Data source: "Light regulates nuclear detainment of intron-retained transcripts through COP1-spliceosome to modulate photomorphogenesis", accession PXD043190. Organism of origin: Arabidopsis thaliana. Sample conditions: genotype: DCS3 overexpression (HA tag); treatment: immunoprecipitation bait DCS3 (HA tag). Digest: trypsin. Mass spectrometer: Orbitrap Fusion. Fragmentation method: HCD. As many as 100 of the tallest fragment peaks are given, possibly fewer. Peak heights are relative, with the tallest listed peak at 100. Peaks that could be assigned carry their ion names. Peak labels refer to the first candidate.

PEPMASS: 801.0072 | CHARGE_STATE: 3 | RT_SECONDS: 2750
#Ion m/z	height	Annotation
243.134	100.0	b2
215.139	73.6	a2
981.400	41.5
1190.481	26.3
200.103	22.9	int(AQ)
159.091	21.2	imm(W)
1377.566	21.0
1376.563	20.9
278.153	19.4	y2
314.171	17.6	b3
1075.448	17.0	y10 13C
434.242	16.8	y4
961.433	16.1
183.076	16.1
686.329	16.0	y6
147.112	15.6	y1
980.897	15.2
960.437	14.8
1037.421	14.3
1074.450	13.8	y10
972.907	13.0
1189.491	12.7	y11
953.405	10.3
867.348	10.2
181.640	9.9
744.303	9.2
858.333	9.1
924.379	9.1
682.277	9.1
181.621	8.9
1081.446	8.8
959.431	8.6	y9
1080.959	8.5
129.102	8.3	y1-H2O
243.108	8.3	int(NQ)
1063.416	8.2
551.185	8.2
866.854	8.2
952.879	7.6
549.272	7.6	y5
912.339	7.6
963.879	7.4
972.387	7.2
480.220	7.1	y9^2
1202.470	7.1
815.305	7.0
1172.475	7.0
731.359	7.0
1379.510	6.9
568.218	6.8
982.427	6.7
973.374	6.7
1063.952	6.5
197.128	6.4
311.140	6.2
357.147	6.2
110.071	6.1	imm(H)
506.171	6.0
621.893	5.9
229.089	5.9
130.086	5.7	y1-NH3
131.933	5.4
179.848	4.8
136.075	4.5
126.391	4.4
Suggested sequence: LEAQGGNGGNQWDDGTDHDGVMK, 90%
Modified residues: none; Molecular formula: C97H145N31O39S; Calculated monoisotopic mass: 2400.0037 Da; Precursor error: -1.6 ppm; Intensity explained: 46%; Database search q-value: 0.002; Protein match: Jacalin-related lectin 5 (JAL5, Q9ZU23); Residues: 433-455; Taxon: Arabidopsis thaliana; Neutral mass: 2400.000 Da; Order not fixed by the main ion series: L1-E2, Q4-W12, G15-D17, G20-V21